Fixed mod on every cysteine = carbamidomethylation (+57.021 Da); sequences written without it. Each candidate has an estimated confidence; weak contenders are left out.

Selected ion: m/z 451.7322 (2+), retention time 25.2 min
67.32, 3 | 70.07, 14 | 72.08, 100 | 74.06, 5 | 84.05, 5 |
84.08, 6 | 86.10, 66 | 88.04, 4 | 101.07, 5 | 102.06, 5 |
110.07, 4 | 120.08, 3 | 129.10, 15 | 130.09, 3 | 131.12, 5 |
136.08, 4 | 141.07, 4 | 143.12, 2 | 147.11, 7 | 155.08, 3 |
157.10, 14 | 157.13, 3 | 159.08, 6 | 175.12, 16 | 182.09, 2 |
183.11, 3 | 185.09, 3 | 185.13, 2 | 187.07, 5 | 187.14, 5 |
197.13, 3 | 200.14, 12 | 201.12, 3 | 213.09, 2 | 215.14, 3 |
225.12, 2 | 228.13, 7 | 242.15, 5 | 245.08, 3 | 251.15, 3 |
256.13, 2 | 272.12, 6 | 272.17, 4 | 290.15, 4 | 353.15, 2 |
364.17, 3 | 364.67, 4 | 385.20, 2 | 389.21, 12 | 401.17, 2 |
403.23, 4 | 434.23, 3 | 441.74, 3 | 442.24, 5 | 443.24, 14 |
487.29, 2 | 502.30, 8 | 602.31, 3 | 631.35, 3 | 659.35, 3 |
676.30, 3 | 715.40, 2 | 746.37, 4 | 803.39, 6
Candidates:
1) VGDEIVDR: 99%
Theoretical neutral mass: 901.4505 Da; Share of listed intensity explained: 57%; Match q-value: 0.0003; Taxon: Homo sapiens; Order not shown by the fragments: none
Fragment ions: V immonium = 72.08, E-H2O immonium = 84.05, L/I immonium = 86.10, D immonium = 88.04, E immonium = 102.06, a2 = 129.10, b2 = 157.10, y1 = 175.12, internal DE = 245.08, b3 = 272.12, y2 = 290.15, y3 = 389.21, b4 = 401.17, y4 = 502.30, y6 = 746.37, y7 = 803.39

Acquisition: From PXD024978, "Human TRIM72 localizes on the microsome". Sample from Homo sapiens. Recorded for this sample: strain: HEK293T; material: TRIM72-bound microvesicle fraction (size exclusion chromatography); genotype: overexpression of 2xStrep-tagged human TRIM72; time: 48 h after transfection; extract: streptactin affinity purification and size exclusion fraction, FASP digest. Digested with trypsin. Data were collected with HCD fragmentation on Q Exactive.